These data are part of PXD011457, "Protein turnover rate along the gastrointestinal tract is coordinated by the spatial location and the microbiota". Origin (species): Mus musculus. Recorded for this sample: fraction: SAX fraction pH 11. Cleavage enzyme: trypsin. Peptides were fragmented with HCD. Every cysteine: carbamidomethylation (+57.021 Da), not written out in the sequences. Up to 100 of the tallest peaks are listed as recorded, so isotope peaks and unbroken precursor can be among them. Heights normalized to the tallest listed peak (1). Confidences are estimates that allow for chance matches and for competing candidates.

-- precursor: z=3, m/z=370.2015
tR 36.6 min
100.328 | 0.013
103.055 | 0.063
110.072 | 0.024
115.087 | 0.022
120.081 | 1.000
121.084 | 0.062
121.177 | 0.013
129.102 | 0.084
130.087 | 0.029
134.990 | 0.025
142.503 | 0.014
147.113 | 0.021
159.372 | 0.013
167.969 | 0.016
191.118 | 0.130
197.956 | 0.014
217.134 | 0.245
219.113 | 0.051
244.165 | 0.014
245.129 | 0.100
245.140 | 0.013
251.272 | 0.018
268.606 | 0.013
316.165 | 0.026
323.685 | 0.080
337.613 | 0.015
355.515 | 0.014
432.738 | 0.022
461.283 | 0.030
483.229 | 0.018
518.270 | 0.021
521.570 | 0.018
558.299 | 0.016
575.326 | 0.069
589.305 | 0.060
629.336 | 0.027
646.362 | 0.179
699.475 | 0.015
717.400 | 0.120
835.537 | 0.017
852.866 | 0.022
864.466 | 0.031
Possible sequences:
1. FPFAANSRAK, confident, 99%
Modifications: none; Chemical formula: C51H77N15O13; Calculated monoisotopic mass: 1107.5825 Da; Mass error: +0.1 ppm; Matched intensity: 83%; Cleavages seen: 6 of 9; Protein match: Dihydrolipoyl dehydrogenase, mitochondrial (Dld, O08749); Position in protein: 421-430; Organism: Mus musculus; Precursor neutral mass: 1107.583 Da
Fragment matches:
- y1, 147.11
- y4, 461.28
- y5, 575.33
- y6, 646.36
- y6^2, 323.69
- y7, 717.40
- y8, 864.47
- y8^2, 432.74
- b2, 245.13
- y1-H2O, 129.10
- y1-NH3, 130.09
- y5-NH3, 558.30
- y6-NH3, 629.34
- a2, 217.13
- int FA-CO, 191.12
- int FA, 219.11
- int PFA, 316.17
- immonium F, 120.08
- immonium F+i, 121.08